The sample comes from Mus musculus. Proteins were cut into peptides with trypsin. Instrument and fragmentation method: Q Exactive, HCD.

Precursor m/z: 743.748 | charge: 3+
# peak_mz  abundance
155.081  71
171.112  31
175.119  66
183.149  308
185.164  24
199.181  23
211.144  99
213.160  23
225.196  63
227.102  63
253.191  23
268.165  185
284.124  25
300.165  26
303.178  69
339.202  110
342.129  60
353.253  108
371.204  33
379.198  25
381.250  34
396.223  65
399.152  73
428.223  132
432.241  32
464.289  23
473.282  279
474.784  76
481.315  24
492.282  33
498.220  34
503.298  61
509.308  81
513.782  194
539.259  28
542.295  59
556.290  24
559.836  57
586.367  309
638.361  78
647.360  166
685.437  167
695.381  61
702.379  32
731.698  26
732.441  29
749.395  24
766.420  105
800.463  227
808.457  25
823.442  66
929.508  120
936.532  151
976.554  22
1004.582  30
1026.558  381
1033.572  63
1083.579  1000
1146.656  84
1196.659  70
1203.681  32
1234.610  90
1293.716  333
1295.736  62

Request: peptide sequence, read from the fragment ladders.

In neutral form, the 3+ precursor at m/z 743.748 has a mass of 2228.222 Da.

y-ion ladder, read starting at the C-terminus, from H2O plus a proton (19.018):
y1 175.119: +156.101 = R
y2 303.178: +128.059 = Q
y4 473.282: +170.104 = a gap that fits A + V, or G + L/I (order open)
y5 586.367: +113.085 = L/I
y6 685.437: +99.070 = V
y7 800.463: +115.026 = D
y8 929.508: +129.045 = E
y9 1026.558: +97.050 = P
y10 1083.579: +57.021 = G
y11 1196.659: +113.080 = L/I
y12 1293.716: +97.057 = P
MH+ minus the last y ion: 935.51 = a gap that this step does not resolve

Starting from a proton (1.007), the b series reads from the N-terminus:
b2 171.112: +170.105 = a gap that fits A + V, or G + L/I (order open)
b3 268.165: +97.053 = P
b4 381.250: +113.085 = L/I
b5 509.308: +128.058 = Q
b 936.532: +427.224 = a gap that this step does not resolve
b 1033.572: +97.040 = P
b 1146.656: +113.084 = L/I
b 1203.681: +57.025 = G

Reading, N- to C-terminus: {170.105}PLQ{427.224}PLGPEDVL{170.104}QR (unresolved stretches are given as masses). Any L could be I.

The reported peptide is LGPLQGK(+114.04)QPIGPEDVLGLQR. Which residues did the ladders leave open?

LG weighs 170.106, for the gap of 170.105.
GK(+114.04)Q weighs 427.218, for the gap of 427.224.
GL weighs 170.106, for the gap of 170.104.
Total: 2228.228 Da calculated, 2228.222 Da from the precursor.

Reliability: secure, 99%
Fragment annotation: [(175.119, "y1"), (303.178, "y2"), (473.282, "y4"), (586.367, "y5"), (685.437, "y6"), (800.463, "y7"), (929.508, "y8"), (1026.558, "y9"), (513.782, "y9 2+"), (1083.579, "y10"), (542.295, "y10 2+"), (1196.659, "y11"), (1293.716, "y12"), (647.360, "y12 2+"), (171.112, "b2"), (268.165, "b3"), (381.250, "b4"), (509.308, "b5"), (936.532, "b8"), (1033.572, "b9"), (1146.656, "b10"), (1203.681, "b11"), (638.361, "y12-H2O 2+"), (702.379, "y13-H2O 2+"), (492.282, "b5-NH3"), (396.223, "b7-NH3 2+"), (353.253, "a4"), (481.315, "a5"), (155.081, "int GP"), (183.149, "int PL-CO"), (185.164, "int VL-CO"), (211.144, "int PL"), (213.160, "int VL"), (227.102, "int PE"), (284.124, "int GPE"), (300.165, "int GK(+114.04)"), (339.202, "int PLQ"), (342.129, "int PED"), (371.204, "int K(+114.04)Q"), (399.152, "int GPED"), (428.223, "int QGK(+114.04)"), (766.420, "int PLQGK(+114.04)Q")]